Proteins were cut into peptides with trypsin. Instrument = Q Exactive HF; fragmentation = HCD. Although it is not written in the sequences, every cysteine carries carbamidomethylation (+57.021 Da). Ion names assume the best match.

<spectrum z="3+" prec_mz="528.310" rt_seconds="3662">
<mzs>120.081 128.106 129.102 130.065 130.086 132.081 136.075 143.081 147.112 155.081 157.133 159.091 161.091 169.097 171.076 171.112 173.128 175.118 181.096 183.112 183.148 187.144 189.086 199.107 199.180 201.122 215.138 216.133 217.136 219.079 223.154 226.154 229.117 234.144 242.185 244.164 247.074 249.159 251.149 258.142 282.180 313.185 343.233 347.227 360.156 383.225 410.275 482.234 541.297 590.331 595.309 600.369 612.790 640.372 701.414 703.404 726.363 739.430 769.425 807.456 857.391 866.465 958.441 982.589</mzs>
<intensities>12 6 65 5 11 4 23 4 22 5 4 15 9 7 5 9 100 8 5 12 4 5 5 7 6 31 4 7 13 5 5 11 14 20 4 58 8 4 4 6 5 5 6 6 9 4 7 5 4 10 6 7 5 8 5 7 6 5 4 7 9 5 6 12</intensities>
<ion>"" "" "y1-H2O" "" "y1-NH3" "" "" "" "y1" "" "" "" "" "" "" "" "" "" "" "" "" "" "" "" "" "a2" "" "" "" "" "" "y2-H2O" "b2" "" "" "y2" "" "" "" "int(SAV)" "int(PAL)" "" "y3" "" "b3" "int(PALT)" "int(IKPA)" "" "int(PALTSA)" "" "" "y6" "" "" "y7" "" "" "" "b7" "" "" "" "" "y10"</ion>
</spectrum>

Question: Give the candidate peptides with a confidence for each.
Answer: LDMIKPALTSAVVPK (confident)

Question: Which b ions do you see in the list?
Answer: b2, b3 and b7.

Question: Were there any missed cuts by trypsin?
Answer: The peptide contains none.

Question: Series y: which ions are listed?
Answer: y1, y2, y3, y6, y7 and y10.

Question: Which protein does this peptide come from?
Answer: Death-inducer obliterator 1 (Dido1, Q8C9B9), residues 993 to 1007.